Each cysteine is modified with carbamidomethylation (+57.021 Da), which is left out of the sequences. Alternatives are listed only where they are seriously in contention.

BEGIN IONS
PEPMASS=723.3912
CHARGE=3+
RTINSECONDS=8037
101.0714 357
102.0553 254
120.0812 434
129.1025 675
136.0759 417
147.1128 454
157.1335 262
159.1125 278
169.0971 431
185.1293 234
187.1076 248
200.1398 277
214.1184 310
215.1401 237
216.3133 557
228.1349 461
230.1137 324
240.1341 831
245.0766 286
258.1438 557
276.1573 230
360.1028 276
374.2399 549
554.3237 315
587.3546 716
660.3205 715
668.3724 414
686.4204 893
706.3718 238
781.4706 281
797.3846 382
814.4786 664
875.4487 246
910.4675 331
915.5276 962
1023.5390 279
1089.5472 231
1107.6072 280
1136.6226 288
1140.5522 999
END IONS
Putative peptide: KQSPINIDEDLTQVNVNLK
Reliability: 0.99
Formula: C93H158N26O33; Calculated monoisotopic mass: 2167.1485 Da; Precursor mass error: +1.5 ppm; Explained intensity: 58%; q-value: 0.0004; Precursor neutral mass: 2167.152 Da; Residues the ladder does not order: K1-N6, I7-D10, N15-V16, N17-L18
Matched peaks:
* 101.0714 = imm. Q
* 102.0553 = imm. E
* 129.1025 = y1-H2O
* 147.1128 = y1
* 200.1398 = internal IN-CO
* 214.1184 = internal VN
* 215.1401 = internal LT
* 228.1349 = internal IN
* 230.1137 = internal TQ
* 240.1341 = b2-NH3
* 245.0766 = internal DE
* 360.1028 = internal DED
* 374.2399 = y3
* 587.3546 = y5
* 668.3724 = b6
* 686.4204 = y6
* 814.4786 = y7
* 915.5276 = y8
* 1140.5522 = b10

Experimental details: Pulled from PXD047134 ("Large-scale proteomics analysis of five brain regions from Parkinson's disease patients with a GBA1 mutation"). This one is from Homo sapiens. Non-targeted proteomics of post-mortem brain tissue from Parkinson's disease patients with a GBA1 mutation, idiopathic Parkinson's disease patients and matched controls. The study asks how protein levels and pathways differ between these groups across five brain regions. Conditions of this sample: material: brain tissue; clinical group: idiopathic Parkinson's disease. For digestion, trypsin was used. Mass spectrometer Q Exactive HF, fragmentation HCD.